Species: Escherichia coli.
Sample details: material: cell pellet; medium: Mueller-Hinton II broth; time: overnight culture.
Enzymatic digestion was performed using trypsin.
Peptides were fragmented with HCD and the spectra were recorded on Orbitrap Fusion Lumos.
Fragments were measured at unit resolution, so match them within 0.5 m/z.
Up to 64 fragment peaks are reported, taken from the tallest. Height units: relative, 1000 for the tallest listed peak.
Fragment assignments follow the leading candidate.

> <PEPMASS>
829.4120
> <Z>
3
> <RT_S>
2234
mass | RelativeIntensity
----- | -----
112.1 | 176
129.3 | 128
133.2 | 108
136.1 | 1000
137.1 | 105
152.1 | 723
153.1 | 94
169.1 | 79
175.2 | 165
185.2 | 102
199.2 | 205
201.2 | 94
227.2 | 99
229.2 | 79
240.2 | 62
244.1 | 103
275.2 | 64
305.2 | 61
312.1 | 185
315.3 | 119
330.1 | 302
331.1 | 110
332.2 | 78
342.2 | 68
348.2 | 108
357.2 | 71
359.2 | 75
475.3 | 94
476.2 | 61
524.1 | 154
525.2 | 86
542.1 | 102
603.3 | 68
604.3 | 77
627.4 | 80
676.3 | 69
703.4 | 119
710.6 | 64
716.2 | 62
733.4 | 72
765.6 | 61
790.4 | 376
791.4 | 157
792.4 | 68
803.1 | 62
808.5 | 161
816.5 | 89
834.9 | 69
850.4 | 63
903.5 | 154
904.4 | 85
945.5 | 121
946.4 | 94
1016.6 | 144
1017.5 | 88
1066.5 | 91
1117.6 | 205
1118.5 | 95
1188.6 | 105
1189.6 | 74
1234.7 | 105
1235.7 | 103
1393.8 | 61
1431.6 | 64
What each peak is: 175.2 y1 | 676.3 y6 | 733.4 y7 | 790.4 y8 | 903.5 y9 | 1066.5 y10 | 1234.7 y12 | 765.6 y15²⁺ | 305.2 b3 | 475.3 b5-H2O | 136.1 imm. Y | 791.4 y8 M+1 | 904.4 y9 M+1
Candidates, best first:
  SGC[Carbamidomethyl]TSVIDHHASPAYIGGSLSTLR (0.90)
Mods: carbamidomethylation on C3
Formula: C105H168N32O36S
Calculated mass: 2485.2020 Da
Explained intensity: 30%
Protein match: Putative aminohydrolase SsnA (ssnA, Q46812)
Species: Escherichia coli
Measured neutral mass: 2485.214 Da
Order not fixed by the main ion series: S1-C3, T4-H9, H10-S12, P13-A14, S19-L23